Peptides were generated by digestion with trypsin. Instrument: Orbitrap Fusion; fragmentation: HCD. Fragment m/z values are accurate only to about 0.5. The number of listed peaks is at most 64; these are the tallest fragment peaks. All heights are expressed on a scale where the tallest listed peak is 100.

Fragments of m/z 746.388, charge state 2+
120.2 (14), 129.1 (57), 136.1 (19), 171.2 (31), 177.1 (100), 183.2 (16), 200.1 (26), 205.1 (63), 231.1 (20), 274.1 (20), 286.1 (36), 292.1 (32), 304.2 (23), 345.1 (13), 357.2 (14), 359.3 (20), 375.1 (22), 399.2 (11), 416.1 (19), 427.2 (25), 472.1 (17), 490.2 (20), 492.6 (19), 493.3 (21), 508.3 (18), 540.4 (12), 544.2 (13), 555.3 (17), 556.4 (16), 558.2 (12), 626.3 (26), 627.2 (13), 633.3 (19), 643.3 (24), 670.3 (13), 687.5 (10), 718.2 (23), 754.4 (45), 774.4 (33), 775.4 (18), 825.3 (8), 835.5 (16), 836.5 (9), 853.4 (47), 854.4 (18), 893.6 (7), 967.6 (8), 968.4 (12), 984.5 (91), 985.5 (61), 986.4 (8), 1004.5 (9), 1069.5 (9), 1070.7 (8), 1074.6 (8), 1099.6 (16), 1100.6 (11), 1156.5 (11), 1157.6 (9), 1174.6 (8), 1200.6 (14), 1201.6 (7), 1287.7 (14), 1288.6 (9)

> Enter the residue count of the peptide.
It has 14 residues.

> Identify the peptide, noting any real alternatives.
1) GFSTDPISEQAKVI	0.99

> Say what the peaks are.
177.1 -> a2, 984.5 -> y9, 205.1 -> b2, 985.5 -> y9 isotope, 774.4 -> y7, 292.1 -> b3, 718.2 -> b7, 375.1 -> b4-H2O, 231.1 -> y2, 490.2 -> b5-H2O, 274.1 -> b3-H2O, 359.3 -> y3, 775.4 -> y7 isotope, 508.3 -> b5, 1099.6 -> y10, 1200.6 -> y11, 120.2 -> F immonium, 1287.7 -> y12, 670.3 -> y6-NH3, 558.2 -> y5, 540.4 -> y5-H2O, 1100.6 -> y10 isotope, 687.5 -> y6, 1288.6 -> y12 isotope, 967.6 -> y9-NH3, 1201.6 -> y11 isotope